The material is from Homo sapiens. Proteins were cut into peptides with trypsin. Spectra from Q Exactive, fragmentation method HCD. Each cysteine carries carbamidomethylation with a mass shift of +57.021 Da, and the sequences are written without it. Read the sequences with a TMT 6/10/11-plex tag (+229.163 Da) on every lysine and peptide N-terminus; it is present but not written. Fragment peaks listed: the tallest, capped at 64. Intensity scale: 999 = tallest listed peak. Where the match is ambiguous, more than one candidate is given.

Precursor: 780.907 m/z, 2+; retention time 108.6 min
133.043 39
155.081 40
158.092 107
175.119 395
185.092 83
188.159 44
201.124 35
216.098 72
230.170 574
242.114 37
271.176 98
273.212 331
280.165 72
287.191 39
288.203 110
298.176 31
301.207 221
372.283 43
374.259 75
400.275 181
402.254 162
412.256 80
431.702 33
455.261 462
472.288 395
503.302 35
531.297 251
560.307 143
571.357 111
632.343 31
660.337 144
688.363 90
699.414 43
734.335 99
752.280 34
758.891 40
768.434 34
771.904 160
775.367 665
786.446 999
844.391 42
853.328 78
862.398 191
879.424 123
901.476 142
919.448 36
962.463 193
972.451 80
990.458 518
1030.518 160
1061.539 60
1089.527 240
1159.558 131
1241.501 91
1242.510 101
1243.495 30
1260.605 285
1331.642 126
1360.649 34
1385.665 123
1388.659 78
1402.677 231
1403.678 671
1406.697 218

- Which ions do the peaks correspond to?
  y1 +R = 175.119, y2 +I = 288.203, y4 +PS = 472.288, y5 +V = 571.357, y6 +Q = 699.414, y7 +S = 786.446, y8 +D = 901.476, y9 +E = 1030.518, y10 +E = 1159.558, y11 +T = 1260.605, b1 +A = 301.207, b2 +T = 402.254, b3 +E = 531.297, b4 +E = 660.337, b5 +D = 775.367, b6 +S = 862.398, b7 +Q = 990.458, b8 +V = 1089.527, y1-17 = 158.092, y2-17 = 271.176, y4-17 = 455.261, y7-18 = 768.434, b6-18 = 844.391, b7-18 = 972.451, a1 = 273.212, a2 = 374.259, a3 = 503.302, a4 = 632.343, a7 = 962.463, p-18^2 = 771.904, internal-PS = 185.092, internal-SI = 201.124, internal-SQ = 216.098, internal-PSI-18 = 280.165, internal-PSI = 298.176, whole tag = 230.170

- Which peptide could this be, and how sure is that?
  ATEEDSQVPSIR
Estimated probability: 0.99

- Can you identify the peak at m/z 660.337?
  Peak at m/z 660.337, assigned b4: the first 4 residues (ATEE), charge 1+.

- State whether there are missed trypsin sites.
  Zero missed sites.

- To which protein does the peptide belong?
  Polypeptide N-acetylgalactosaminyltransferase 1 (GALNT1, Q10472), residues 527 to 538.

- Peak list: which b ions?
  b1, b2, b3, b4, b5, b6, b7 and b8.